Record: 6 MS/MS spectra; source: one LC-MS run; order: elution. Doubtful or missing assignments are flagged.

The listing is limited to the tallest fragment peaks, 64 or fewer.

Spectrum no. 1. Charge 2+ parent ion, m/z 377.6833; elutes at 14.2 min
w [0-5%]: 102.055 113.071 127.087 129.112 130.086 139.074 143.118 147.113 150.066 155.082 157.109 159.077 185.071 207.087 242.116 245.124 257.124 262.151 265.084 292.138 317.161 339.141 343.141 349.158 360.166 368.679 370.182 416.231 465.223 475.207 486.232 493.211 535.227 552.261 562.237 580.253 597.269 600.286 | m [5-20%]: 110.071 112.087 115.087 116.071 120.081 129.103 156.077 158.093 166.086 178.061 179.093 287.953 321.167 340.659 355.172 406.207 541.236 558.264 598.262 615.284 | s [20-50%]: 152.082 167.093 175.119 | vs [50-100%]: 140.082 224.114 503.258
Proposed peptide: (+57.02)-GHPGSSR, long shot; GH(+57.02)PGSSR, long shot
Localization is not certain.
Fragment assignments for the first candidate: imm H at 110.071 | imm R-NH3 at 112.087 | internal-PG-CO at 127.087 | imm R at 129.112 | internal-PG at 155.082 | y1-H2O at 157.109 | y1-NH3 at 158.093 | y1 at 175.119 | a2 at 224.114 | internal-PGS at 242.116 | y2-NH3 at 245.124 | y2 at 262.151 | internal-HPG at 292.138 | a3 at 321.167 | b3 at 349.158 | p-H2O++ at 368.679 | y4 at 406.207 | a5 at 465.223 | b5-H2O at 475.207 | y5-NH3 at 486.232 | b5 at 493.211 | y5 at 503.258 | b6-H2O at 562.237 | b6 at 580.253

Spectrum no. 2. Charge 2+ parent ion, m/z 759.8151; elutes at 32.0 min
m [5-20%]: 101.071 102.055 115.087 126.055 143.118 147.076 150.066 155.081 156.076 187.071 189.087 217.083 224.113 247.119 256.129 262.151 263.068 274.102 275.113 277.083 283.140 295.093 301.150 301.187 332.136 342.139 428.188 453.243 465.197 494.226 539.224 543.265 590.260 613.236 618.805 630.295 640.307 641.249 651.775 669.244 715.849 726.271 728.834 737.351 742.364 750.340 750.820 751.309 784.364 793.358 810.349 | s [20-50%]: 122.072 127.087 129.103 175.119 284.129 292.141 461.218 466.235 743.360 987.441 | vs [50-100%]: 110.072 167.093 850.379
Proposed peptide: SEGEEHGYSSGHSR, near certain
Elemental formula: C60H87N21O26
Mass error: +1.7 ppm
Share of listed intensity explained: 35%
Fragment assignments: imm E at 102.055 | imm H at 110.072 | y1 at 175.119 | a2 at 189.087 | b2 at 217.083 | y2 at 262.151 | b3 at 274.102 | y9++ at 494.226 | y5 at 543.265 | y6 at 630.295 | a6 at 641.249 | y12++ at 651.775 | b6 at 669.244 | b7 at 726.271 | p-H2O++ at 750.820 | p-NH3++ at 751.309 | y7 at 793.358 | y8 at 850.379 | y9 at 987.441

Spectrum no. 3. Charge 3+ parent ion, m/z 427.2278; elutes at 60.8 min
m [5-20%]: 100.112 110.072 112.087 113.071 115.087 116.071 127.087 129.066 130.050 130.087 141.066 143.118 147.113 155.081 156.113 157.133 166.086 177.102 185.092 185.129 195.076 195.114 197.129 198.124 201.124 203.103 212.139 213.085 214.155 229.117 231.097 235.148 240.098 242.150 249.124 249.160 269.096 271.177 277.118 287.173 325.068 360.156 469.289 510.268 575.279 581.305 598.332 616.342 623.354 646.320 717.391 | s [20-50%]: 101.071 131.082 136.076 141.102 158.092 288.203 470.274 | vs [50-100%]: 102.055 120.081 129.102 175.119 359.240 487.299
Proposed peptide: (+57.02)-TKFETEQALR, likely
Fragment assignments: imm Q at 101.071 | imm E at 102.055 | imm R-NH3 at 112.087 | imm F at 120.081 | a1 at 131.082 | internal-AL-CO at 157.133 | y1-NH3 at 158.092 | y1 at 175.119 | internal-AL at 185.129 | internal-ET-CO at 203.103 | internal-ET-H2O at 213.085 | internal-ET at 231.097 | internal-FE-CO at 249.124 | y2-NH3 at 271.177 | internal-FE at 277.118 | b2 at 287.173 | y2 at 288.203 | y3 at 359.240 | y4-H2O at 469.289 | y4-NH3 at 470.274 | y4 at 487.299 | y5-H2O at 598.332 | y5 at 616.342 | b5-H2O at 646.320 | y6 at 717.391

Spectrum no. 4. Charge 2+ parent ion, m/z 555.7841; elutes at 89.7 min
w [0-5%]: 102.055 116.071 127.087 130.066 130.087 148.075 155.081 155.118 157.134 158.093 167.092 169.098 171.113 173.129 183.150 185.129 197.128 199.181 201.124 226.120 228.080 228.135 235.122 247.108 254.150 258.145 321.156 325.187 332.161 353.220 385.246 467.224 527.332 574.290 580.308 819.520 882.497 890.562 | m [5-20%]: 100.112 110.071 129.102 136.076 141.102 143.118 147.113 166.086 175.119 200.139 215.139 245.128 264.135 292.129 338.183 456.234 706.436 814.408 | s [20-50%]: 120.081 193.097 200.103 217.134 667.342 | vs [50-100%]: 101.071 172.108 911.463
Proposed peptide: (+57.02)-AAPFSLEYR, likely
Fragment assignments: a1 at 101.071 | imm E at 102.055 | imm F at 120.081 | imm Y at 136.076 | internal-AP-CO at 141.102 | y1-NH3 at 158.093 | internal-AP at 169.098 | a2 at 172.108 | internal-SL-CO at 173.129 | y1 at 175.119 | b2 at 200.103 | internal-SL at 201.124 | internal-PF-CO at 217.134 | internal-PF at 245.128 | y2-NH3 at 321.156 | internal-PFS at 332.161 | y2 at 338.183 | y7++ at 456.234 | y3 at 467.224 | internal-PFSLE at 574.290 | y4 at 580.308 | y5 at 667.342 | y6 at 814.408 | y7 at 911.463

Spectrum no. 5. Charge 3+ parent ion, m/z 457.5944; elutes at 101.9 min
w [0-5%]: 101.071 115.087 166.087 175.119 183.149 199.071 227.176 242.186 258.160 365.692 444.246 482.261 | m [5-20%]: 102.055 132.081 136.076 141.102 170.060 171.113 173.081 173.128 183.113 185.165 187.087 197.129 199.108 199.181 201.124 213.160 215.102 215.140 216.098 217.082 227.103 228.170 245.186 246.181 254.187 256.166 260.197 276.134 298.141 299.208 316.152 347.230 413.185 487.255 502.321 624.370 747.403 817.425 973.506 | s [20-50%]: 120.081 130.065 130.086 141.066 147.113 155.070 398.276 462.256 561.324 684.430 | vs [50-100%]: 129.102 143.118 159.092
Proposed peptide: (+57.02)-LKVPEWVDTVK, very likely
Elemental formula: C64H103N15O18
Mass error: +0.6 ppm
Share of listed intensity explained: 65%
Fragment assignments: imm E at 102.055 | y1-H2O at 129.102 | y1-NH3 at 130.086 | b2-H2O++ at 141.102 | a1 at 143.118 | y1 at 147.113 | imm W at 159.092 | b1 at 171.113 | internal-TV-CO at 173.128 | internal-TV-H2O at 183.113 | internal-VP at 197.129 | internal-DT-H2O at 199.071 | internal-PE-CO at 199.108 | internal-TV at 201.124 | internal-VD at 215.102 | internal-DT at 217.082 | internal-PE at 227.103 | y2-H2O at 228.170 | y2 at 246.181 | internal-VDT-H2O at 298.141 | b2 at 299.208 | internal-VDT at 316.152 | y3 at 347.230 | y6-NH3++ at 365.692 | b3 at 398.276 | internal-PEW at 413.185 | y4-H2O at 444.246 | y4 at 462.256 | y8++ at 487.255 | y5 at 561.324 | b5 at 624.370 | y6 at 747.403 | y8 at 973.506

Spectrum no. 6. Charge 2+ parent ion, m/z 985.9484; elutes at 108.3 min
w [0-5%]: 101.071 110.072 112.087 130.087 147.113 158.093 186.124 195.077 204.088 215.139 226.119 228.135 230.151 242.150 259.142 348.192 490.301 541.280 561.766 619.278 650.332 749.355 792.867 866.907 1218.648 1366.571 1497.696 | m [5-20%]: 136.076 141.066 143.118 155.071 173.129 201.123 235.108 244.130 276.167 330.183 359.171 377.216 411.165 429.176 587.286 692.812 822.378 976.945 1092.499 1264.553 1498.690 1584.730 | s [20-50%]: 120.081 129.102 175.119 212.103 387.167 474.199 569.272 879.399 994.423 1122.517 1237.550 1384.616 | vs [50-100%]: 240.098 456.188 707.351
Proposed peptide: unidentified

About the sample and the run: Derived from Homo sapiens. Conditions of this sample: material: skin stratum corneum (tape strip); clinical group: actinic keratosis lesion. Cleavage enzyme: trypsin. Acquired on Q Exactive with HCD.